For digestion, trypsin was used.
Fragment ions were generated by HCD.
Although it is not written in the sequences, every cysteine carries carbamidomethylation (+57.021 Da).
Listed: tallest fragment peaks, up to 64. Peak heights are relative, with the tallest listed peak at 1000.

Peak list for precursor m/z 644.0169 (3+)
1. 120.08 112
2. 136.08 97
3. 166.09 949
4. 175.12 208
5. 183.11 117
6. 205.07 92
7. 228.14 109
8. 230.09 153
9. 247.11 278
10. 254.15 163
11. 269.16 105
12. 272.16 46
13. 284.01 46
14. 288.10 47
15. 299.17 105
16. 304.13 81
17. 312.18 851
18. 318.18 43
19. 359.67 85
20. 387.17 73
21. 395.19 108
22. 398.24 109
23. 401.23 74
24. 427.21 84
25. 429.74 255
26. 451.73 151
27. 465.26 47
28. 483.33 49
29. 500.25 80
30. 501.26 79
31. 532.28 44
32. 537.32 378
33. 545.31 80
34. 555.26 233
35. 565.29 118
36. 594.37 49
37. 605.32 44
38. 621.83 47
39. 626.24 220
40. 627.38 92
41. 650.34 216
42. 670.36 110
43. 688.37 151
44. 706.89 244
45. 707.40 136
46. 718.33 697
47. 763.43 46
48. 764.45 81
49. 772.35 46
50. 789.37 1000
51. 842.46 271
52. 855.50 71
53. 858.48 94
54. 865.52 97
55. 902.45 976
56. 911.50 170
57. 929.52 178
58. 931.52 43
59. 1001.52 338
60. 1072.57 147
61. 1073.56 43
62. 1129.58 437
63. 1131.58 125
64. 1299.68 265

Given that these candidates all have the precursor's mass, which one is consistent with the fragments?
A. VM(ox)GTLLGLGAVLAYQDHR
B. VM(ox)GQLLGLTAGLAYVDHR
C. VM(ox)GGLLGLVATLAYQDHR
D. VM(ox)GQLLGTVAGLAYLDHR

The answer is VM(ox)GTLLGLGAVLAYQDHR, option A. b and y ions that find a matching peak: 26 for A, 9 for B, 13 for C and 6 for D.

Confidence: firm
Assignments: 136.08 [imm Y] | 175.12 [y1] | 183.11 [b2-CH4SO] | 205.07 [internal M(ox)G] | 228.14 [internal GLG] | 247.11 [b2] | 254.15 [internal GTL-H2O] | 272.16 [internal GTL] | 299.17 [internal GLGA] | 304.13 [b3] | 312.18 [y2] | 359.67 [y5++] | 387.17 [b4-H2O] | 395.19 [y6++] | 427.21 [y3] | 451.73 [y7++] | 500.25 [b5-H2O] | 501.26 [y8++] | 555.26 [y4] | 565.29 [y10++] | 621.83 [y11++] | 650.34 [y12++] | 670.36 [b7-H2O] | 688.37 [b7] | 706.89 [y13++] | 718.33 [y5] | 763.43 [y14++] | 772.35 [y6-NH3] | 789.37 [y6] | 842.46 [y16++] | 858.48 [b9] | 865.52 [b10-CH4SO] | 902.45 [y7] | 911.50 [b10-H2O] | 929.52 [b10] | 1001.52 [y8] | 1072.57 [y9] | 1129.58 [y10] | 1299.68 [y12]